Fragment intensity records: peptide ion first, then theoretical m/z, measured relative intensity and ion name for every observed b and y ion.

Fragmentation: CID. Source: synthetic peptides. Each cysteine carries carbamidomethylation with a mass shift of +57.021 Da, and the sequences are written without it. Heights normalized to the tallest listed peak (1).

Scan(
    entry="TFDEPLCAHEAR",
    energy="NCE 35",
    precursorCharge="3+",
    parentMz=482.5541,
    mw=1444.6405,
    moz=np.array([599.269, 249.123, 600.753, 541.756, 477.235, 672.804, 364.150, 590.246, 743.325, 246.156, 493.193, 372.166, 583.295, 512.258, 428.708, 953.462, 375.199, 175.119, 292.151, 856.409, 703.330, 256.632, 536.232, 636.272, 863.360, 188.103, 1082.505]),
    I=np.array([1.00, 0.08, 0.06, 0.06, 0.03, 0.03, 0.02, 0.02, 0.01, 0.01, 0.01, 0.01, 0.01, 0.01, 0.01, 0.01, 0.01, 0.01, 0.01, 0.01, 0.01, 0.01, 0.01, 0.01, 0.01, 0.01, 0.01]),
    ion=["y10(2+)", "b2", "b10(2+)", "y9(2+)", "y8(2+)", "y11(2+)", "b3", "b5", "y6", "y2", "b4", "y6(2+)", "y5", "y4", "y7(2+)", "y8", "y3", "y1", "y5(2+)", "y7", "b6", "y4(2+)", "b9(2+)", "b11(2+)", "b7", "y3(2+)", "y9"]
)

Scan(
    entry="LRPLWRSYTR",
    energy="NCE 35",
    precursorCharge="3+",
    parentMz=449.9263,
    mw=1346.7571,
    moz=np.array([539.793, 526.262, 587.330, 270.192, 480.329, 536.806, 439.230, 666.409, 411.758, 175.119, 333.708, 434.725, 491.267, 276.167, 455.275, 341.685, 367.245, 617.844, 263.635, 184.126, 682.363, 868.442, 220.119, 822.510, 981.526, 909.542, 1072.605]),
    I=np.array([1.00, 0.27, 0.20, 0.16, 0.13, 0.11, 0.11, 0.11, 0.10, 0.07, 0.07, 0.06, 0.06, 0.04, 0.02, 0.01, 0.01, 0.01, 0.01, 0.01, 0.01, 0.01, 0.01, 0.01, 0.01, 0.01, 0.01]),
    ion=["y8(2+)", "y4", "b9(2+)", "b2", "b4", "b8(2+)", "y3", "b5", "b6(2+)", "y1", "b5(2+)", "y6(2+)", "y7(2+)", "y2", "b7(2+)", "y5(2+)", "b3", "y9(2+)", "y4(2+)", "b3(2+)", "y5", "y6", "y3(2+)", "b6", "y7", "b7", "b8"]
)

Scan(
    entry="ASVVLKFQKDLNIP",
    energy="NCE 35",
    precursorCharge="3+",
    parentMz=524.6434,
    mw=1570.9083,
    moz=np.array([728.930, 672.388, 657.893, 707.427, 608.358, 873.519, 699.404, 357.213, 470.297, 501.311, 551.816, 258.145, 750.943, 487.769, 229.155, 615.366, 598.392, 159.076, 745.461, 456.282, 437.263, 343.198, 1102.625, 1001.614, 414.235, 974.531, 299.700, 571.309, 1229.725, 373.234, 1343.768, 827.462, 1116.641]),
    I=np.array([1.00, 0.10, 0.09, 0.07, 0.04, 0.03, 0.02, 0.02, 0.02, 0.01, 0.01, 0.01, 0.01, 0.01, 0.01, 0.01, 0.01, 0.01, 0.01, 0.01, 0.01, 0.01, 0.01, 0.01, 0.01, 0.01, 0.01, 0.01, 0.01, 0.01, 0.01, 0.01, 0.01]),
    ion=["b13(2+)", "b12(2+)", "y11(2+)", "y12(2+)", "y10(2+)", "b8", "y6", "b4", "b5", "b9(2+)", "y9(2+)", "b3", "y13(2+)", "y8(2+)", "y2", "b11(2+)", "b6", "b2", "b7", "y4", "b8(2+)", "y3", "y9", "b9", "y7(2+)", "y8", "b6(2+)", "y5", "b11", "b7(2+)", "b12", "y7", "b10"]
)

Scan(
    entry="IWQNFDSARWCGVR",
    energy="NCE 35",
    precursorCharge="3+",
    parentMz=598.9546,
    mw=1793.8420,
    moz=np.array([748.347, 684.317, 841.386, 300.171, 553.762, 496.248, 627.296, 428.229, 542.272, 452.732, 804.367, 732.828, 689.341, 417.214, 559.773, 677.319, 810.872, 833.420, 761.338, 274.187, 491.239, 991.489, 331.209, 962.437, 246.123, 652.812, 891.400, 175.119, 1118.538, 904.457, 339.163, 1521.669]),
    I=np.array([1.00, 0.24, 0.18, 0.11, 0.06, 0.05, 0.04, 0.02, 0.01, 0.01, 0.01, 0.01, 0.01, 0.01, 0.01, 0.01, 0.01, 0.01, 0.01, 0.01, 0.01, 0.01, 0.01, 0.01, 0.01, 0.01, 0.01, 0.01, 0.01, 0.01, 0.01, 0.01]),
    ion=["y12(2+)", "y11(2+)", "y13(2+)", "b2", "y9(2+)", "y8(2+)", "y10(2+)", "b3", "b4", "y7(2+)", "b6", "b11(2+)", "b5", "y6(2+)", "b9(2+)", "y5", "b13(2+)", "y6", "b12(2+)", "y2", "y4", "y8", "y3", "b8", "y4(2+)", "b10(2+)", "b7", "y1", "b9", "y7", "y5(2+)", "b12"]
)

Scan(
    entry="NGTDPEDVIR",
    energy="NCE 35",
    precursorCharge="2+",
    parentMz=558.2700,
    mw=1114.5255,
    moz=np.array([728.394, 843.421, 729.269, 388.146, 364.701, 944.468, 273.119, 501.249, 288.203, 387.271, 502.298, 422.214, 941.421, 175.119, 172.072, 828.337, 631.341, 472.738, 614.242, 316.174, 1001.490, 485.199]),
    I=np.array([1.00, 0.58, 0.36, 0.31, 0.22, 0.11, 0.10, 0.09, 0.09, 0.08, 0.06, 0.05, 0.04, 0.04, 0.04, 0.04, 0.04, 0.03, 0.01, 0.01, 0.01, 0.01]),
    ion=["y6", "y7", "b7", "b4", "y6(2+)", "y8", "b3", "y9(2+)", "y2", "y3", "y4", "y7(2+)", "b9", "y1", "b2", "b8", "y5", "y8(2+)", "b6", "y5(2+)", "y9", "b5"]
)

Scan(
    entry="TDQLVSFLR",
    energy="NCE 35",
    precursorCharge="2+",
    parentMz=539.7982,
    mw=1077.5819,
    moz=np.array([522.303, 621.372, 557.293, 734.456, 458.225, 431.761, 435.271, 862.515, 345.140, 644.325, 288.203, 217.082, 904.477, 175.119, 791.393, 489.274, 311.190, 977.541, 261.655]),
    I=np.array([1.00, 0.69, 0.37, 0.34, 0.31, 0.28, 0.20, 0.18, 0.15, 0.08, 0.08, 0.06, 0.05, 0.03, 0.03, 0.02, 0.01, 0.01, 0.01]),
    ion=["y4", "y5", "b5", "y6", "b4", "y7(2+)", "y3", "y7", "b3", "b6", "y2", "b2", "b8", "y1", "b7", "y8(2+)", "y5(2+)", "y8", "y4(2+)"]
)

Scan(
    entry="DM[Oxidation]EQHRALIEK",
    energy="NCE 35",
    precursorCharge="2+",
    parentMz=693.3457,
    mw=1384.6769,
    moz=np.array([635.832, 620.293, 1110.536, 499.230, 555.772, 997.452, 562.315, 442.688, 389.239, 657.230, 276.155, 729.462, 1239.579, 866.521, 502.324, 573.361, 813.331, 884.368, 520.171, 994.579, 392.112, 1123.622, 263.070, 365.235, 287.184, 329.118, 407.169, 433.764]),
    I=np.array([1.00, 0.59, 0.25, 0.18, 0.17, 0.14, 0.09, 0.08, 0.08, 0.08, 0.08, 0.07, 0.06, 0.06, 0.05, 0.04, 0.04, 0.03, 0.03, 0.02, 0.01, 0.01, 0.01, 0.01, 0.01, 0.01, 0.01, 0.01]),
    ion=["y10(2+)", "b10(2+)", "b9", "b8(2+)", "b9(2+)", "b8", "y9(2+)", "b7(2+)", "y3", "b5", "y2", "y6", "b10", "y7", "y4", "y5", "b6", "b7", "b4", "y8", "b3", "y9", "b2", "y6(2+)", "y5(2+)", "b5(2+)", "b6(2+)", "y7(2+)"]
)